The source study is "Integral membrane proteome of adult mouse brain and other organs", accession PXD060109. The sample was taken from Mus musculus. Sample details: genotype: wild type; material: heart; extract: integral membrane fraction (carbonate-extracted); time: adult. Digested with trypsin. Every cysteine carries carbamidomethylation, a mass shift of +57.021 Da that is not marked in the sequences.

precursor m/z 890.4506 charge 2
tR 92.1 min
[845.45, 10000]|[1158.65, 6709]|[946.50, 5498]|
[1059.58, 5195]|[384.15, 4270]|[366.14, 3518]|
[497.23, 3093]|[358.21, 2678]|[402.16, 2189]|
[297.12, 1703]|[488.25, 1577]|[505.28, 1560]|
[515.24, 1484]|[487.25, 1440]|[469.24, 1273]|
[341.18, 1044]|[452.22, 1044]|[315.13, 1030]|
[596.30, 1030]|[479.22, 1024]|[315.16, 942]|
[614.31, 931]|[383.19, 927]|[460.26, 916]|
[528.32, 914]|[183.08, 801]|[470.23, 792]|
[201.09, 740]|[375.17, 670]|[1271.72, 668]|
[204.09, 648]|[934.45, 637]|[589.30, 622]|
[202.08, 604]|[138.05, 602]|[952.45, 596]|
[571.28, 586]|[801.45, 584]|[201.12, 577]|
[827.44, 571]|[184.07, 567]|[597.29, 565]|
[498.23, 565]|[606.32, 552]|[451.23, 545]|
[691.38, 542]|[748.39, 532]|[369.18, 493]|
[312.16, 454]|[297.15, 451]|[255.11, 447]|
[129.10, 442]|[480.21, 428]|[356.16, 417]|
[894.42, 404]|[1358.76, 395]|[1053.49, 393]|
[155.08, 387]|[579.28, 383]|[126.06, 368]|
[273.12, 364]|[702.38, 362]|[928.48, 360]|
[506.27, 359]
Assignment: unidentified